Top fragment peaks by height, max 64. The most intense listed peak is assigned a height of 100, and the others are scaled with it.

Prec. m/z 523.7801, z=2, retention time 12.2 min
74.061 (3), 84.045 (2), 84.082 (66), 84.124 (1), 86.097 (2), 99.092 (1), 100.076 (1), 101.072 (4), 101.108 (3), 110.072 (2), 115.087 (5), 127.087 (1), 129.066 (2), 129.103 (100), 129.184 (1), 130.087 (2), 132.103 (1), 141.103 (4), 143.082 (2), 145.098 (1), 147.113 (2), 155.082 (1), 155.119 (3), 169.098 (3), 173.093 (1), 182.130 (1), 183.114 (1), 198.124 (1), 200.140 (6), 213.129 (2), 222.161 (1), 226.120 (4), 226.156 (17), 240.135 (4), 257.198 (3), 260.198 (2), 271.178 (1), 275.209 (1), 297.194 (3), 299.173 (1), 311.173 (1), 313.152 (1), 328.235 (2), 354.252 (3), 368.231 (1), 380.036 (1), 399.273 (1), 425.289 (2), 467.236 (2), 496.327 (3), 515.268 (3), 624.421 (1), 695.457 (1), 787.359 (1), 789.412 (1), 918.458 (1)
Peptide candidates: {"KEAEQSNKL": "fair, 80%", "KESDNNVKL": "speculative, 10%"}
Neutral mass: 1045.546 Da
Annotated peaks, assuming the first: Imm-E-H2O (84.045), Imm-K-NH3 (84.082), Imm-L/I (86.097), Imm-Q (101.072), a(1)+ (101.108), y(1)+ (132.103), b(2)-H2O+ (240.135), y(2)+ (260.198), b(3)-H2O+ (311.173), parent-NH3++ (515.268), b(7)+ (787.359), y(7)+ (789.412), y(8)+ (918.458)

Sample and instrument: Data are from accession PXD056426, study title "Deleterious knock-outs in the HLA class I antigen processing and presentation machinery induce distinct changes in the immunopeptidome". organism=Homo sapiens. Digestion enzyme: none used. Setup: Q Exactive HF, HCD.